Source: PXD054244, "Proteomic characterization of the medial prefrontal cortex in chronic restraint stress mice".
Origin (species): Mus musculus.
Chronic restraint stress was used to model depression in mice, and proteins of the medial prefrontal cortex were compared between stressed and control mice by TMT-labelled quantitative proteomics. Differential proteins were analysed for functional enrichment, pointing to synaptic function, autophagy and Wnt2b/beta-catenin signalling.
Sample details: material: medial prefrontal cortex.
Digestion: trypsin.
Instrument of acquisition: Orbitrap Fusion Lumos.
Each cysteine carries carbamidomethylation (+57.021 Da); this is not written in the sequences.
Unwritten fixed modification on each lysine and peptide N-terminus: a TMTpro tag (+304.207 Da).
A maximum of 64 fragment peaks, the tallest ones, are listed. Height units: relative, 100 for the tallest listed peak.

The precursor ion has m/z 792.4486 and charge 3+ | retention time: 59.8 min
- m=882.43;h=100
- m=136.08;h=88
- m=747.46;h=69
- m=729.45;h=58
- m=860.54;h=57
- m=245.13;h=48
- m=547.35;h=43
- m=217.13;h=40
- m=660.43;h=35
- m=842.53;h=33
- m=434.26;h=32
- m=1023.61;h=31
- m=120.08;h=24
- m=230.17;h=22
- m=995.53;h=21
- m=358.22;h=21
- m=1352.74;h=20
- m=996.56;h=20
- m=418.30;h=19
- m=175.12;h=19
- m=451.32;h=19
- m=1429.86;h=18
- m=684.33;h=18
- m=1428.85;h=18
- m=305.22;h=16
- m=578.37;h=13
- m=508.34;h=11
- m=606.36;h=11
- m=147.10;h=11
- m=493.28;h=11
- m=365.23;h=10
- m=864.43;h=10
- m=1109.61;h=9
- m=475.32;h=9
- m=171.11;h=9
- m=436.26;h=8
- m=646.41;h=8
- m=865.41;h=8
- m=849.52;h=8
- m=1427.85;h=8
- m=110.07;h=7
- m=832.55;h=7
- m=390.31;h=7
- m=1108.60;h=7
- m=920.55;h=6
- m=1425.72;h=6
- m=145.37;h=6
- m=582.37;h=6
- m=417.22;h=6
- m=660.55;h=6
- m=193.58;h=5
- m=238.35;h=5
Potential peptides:
1) ELISLYPFLLPTSSSFTR 99%
Modified residues: only the fixed ones | Molecular formula: C106[13C]7H176N22[15N]2O31 | Theoretical neutral mass: 2374.3109 Da | Mass error: +5.5 ppm | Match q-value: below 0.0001 | Protein: Transforming growth factor-beta receptor-associated protein 1 (Tgfbrap1, Q3UR70) | Species: Mus musculus | Measured neutral mass: 2374.324 Da
Assignments: y8 882.43; immonium Y 136.08; b4 747.46; b4-H2O 729.45; b5 860.54; internal-PF 245.13; b2 547.35; internal-PF-CO 217.13; b3 660.43; b5-H2O 842.53; b1 434.26; b6 1023.61; immonium F 120.08; y9 995.53; internal-PFL 358.22; y12 1352.74; y1 175.12; y6 684.33; cleaved tag 305.22; y8-H2O 864.43; y8-NH3 865.41; a5 832.55; y10 1108.60